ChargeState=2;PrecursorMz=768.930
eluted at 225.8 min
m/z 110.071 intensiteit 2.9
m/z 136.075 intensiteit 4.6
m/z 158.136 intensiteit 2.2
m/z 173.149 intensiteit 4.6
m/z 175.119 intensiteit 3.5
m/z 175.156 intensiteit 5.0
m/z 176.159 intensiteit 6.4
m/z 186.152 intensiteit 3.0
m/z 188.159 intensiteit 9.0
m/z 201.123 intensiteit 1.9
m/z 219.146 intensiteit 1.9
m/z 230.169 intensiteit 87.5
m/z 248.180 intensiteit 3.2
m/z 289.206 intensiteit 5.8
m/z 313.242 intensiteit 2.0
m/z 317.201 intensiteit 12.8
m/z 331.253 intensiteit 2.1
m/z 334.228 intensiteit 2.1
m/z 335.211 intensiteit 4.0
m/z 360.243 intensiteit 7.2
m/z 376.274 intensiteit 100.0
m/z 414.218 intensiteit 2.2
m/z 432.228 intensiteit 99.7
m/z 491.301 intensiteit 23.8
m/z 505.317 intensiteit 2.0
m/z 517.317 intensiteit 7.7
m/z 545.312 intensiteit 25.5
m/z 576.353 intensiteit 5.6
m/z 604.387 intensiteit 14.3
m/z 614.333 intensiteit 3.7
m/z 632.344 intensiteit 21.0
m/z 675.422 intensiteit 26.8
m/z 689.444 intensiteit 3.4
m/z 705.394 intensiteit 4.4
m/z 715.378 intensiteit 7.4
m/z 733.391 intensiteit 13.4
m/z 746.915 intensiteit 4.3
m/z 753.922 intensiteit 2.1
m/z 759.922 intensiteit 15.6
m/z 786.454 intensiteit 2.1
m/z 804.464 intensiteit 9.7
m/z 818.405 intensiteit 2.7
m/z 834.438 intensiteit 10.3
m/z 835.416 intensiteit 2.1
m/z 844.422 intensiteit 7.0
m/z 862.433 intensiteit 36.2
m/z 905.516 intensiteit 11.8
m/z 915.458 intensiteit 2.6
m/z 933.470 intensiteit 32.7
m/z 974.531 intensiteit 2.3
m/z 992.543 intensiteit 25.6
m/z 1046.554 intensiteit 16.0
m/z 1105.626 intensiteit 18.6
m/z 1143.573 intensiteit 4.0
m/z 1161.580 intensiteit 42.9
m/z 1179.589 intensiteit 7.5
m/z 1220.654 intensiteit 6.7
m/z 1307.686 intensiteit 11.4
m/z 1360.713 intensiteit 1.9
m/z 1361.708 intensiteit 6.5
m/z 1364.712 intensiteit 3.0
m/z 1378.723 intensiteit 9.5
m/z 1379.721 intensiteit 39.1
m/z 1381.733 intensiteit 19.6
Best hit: (+229.16)-SDISTEALDK(+229.16)
How sure: 99%
Elemental formula: C60[13C]8H115N13[15N]2O24 | Monoisotopic mass: 1535.8448 Da | Explained intensity: 79% | Bond coverage: 9 of 9 | Protein match: Kinesin-like protein FLA10 (FLA10, P46869) | Measured neutral mass: 1535.845 Da
Fragment annotation: 376.274 (y1), 432.228 (b2), 230.169 (tag ion), 1161.580 (b9), 862.433 (b6), 933.470 (b7), 675.422 (y4), 992.543 (y7), 545.312 (b3), 491.301 (y2), 632.344 (b4), 1105.626 (y8), 1046.554 (b8), 759.922 (precursor-H2O++), 604.387 (y3), 733.391 (b5), 317.201 (b1), 905.516 (y6), 834.438 (a6), 804.464 (y5), 517.317 (a3), 715.378 (b5-H2O), 844.422 (b6-H2O), 1220.654 (y9), 289.206 (a1), 705.394 (a5), 1143.573 (b9-H2O), 614.333 (b4-H2O), 915.458 (b7-H2O), 974.531 (y7-H2O), 414.218 (b2-H2O), 786.454 (y5-H2O), 201.123 (int(IS))

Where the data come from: The biological source of the sample is Chlamydomonas reinhardtii. Recorded for this sample: method: TMT 6-plex, Q Exactive Plus. The protease used was trypsin. Tandem mass spectra were obtained by HCD.